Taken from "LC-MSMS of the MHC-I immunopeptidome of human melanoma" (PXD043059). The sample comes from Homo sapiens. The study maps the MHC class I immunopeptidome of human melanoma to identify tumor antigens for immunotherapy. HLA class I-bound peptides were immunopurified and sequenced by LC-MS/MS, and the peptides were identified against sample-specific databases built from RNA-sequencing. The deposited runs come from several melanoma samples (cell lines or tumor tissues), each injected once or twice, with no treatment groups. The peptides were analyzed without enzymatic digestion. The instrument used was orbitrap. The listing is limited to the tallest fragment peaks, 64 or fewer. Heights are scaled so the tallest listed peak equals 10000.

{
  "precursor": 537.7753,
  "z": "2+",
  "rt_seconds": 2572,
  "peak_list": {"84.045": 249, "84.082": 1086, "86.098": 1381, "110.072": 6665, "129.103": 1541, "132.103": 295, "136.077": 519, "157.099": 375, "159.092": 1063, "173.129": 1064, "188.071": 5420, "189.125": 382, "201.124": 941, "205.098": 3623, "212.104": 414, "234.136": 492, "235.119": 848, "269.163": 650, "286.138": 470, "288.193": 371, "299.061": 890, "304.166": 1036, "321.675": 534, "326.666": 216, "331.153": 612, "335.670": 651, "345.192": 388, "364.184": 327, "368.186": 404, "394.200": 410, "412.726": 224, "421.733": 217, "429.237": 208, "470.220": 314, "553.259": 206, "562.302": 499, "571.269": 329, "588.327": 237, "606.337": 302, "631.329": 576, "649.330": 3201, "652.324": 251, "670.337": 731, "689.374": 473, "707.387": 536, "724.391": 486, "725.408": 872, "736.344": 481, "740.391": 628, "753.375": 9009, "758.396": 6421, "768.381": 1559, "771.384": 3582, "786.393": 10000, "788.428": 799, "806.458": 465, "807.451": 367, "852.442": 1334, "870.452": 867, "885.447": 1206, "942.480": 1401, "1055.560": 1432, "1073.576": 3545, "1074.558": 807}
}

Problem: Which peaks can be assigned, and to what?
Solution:
m/z 205.098: y1+
m/z 304.166: y2+
m/z 470.220: b4+
m/z 571.269: b5+
m/z 286.138: b5++
m/z 670.337: b6+
m/z 335.670: b6++
m/z 771.384: b7+
m/z 870.452: b8+
m/z 269.163: b3-CH4SO+
m/z 553.259: b5-H2O+
m/z 606.337: b6-CH4SO+
m/z 652.324: b6-H2O+
m/z 326.666: b6-H2O++
m/z 707.387: b7-CH4SO+
m/z 753.375: b7-H2O+
m/z 806.458: b8-CH4SO+
m/z 852.442: b8-H2O+
m/z 84.082: immonium K-NH3
m/z 110.072: immonium H
m/z 159.092: immonium W

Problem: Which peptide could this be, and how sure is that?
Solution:
1. KM[Oxidation]GHTVTVW, almost certain, 99%